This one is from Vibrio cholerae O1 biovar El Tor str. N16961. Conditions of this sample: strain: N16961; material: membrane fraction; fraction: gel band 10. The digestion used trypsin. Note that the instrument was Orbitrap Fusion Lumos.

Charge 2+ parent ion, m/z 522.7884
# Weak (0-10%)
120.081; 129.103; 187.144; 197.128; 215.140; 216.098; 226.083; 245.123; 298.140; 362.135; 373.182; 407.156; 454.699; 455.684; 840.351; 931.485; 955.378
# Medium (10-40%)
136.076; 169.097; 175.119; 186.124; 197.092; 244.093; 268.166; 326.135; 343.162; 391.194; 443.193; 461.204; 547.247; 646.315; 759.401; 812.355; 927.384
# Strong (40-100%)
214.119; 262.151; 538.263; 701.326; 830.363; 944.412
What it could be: {"LTALVQEDR": "probable"}
Calculated mass: 1043.5611 Da; Mass error: +1.1 ppm; Explained intensity: 12%; Cleavages seen: 6 of 8; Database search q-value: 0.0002; Source protein: GGDEF family protein (VC_A0080, Q9KN85); Taxon: Vibrio cholerae; Order not shown by the fragments: Q6-D8
Explained peaks: 175.119 -> y1+, 547.247 -> y4+, 646.315 -> y5+, 759.401 -> y6+, 931.485 -> y8+, 215.140 -> b2+, 197.128 -> b2-H2O+, 268.166 -> b3-H2O+, 187.144 -> a2+
Further peaks fit a co-eluting peptide: VNEYFESR (2+, m/z 522.24): 214.119 -> b2+, 262.151 -> y2+, 343.162 -> b3+, 391.194 -> y3+, 538.263 -> y4+, 701.326 -> y5+, 830.363 -> y6+, 944.412 -> y7+